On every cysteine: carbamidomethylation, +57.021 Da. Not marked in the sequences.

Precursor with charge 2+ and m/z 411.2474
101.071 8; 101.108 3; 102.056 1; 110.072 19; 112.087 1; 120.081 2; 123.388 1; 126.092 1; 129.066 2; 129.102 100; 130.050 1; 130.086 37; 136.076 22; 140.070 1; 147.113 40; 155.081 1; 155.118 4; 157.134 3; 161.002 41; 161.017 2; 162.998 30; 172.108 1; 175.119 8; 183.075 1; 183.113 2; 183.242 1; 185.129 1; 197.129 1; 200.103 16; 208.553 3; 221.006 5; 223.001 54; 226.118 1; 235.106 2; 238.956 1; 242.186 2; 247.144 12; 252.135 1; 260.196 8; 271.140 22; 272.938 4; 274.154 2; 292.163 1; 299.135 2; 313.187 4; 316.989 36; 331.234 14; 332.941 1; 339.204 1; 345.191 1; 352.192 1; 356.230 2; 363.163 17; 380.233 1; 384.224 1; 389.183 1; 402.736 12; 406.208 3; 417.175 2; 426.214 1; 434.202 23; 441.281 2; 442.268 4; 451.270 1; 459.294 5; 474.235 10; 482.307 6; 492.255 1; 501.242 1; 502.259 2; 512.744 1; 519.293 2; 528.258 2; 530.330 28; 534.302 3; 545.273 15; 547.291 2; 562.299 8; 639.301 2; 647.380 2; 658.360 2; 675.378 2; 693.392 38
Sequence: KYAQAIK
Reliability: secure
Molecular formula: C38H64N10O10; Calculated monoisotopic mass: 820.4807 Da; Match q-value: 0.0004; Protein: General transcription factor II-I (GTF2I, P78347); Location: 372-378; Precursor neutral mass: 820.480 Da
Assignments:
101.071 → imm(Q)
101.108 → a1
129.102 → y1-H2O
130.086 → y1-NH3
136.076 → imm(Y)
147.113 → y1
242.186 → y2-H2O
260.196 → y2
271.140 → int. AQA
274.154 → b2-H2O
292.163 → b2
313.187 → int. QAI
331.234 → y3
345.191 → b3-H2O
384.224 → int. AQAI
402.736 → precursor-NH3^2+
434.202 → int. YAQA
441.281 → y4-H2O
442.268 → y4-NH3
459.294 → y4
474.235 → b4-NH3
530.330 → y5
534.302 → a5
545.273 → b5-NH3
562.299 → b5
658.360 → b6-NH3
675.378 → b6
693.392 → y6

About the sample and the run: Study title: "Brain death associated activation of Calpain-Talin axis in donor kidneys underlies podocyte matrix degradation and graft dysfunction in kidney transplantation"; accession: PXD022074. Biological source: Homo sapiens. Sample details: run type: fraction series; material: kidney cortex biopsy, pooled; fraction: gel slice 06. Digestion enzyme: trypsin. Data were collected on Q Exactive HF.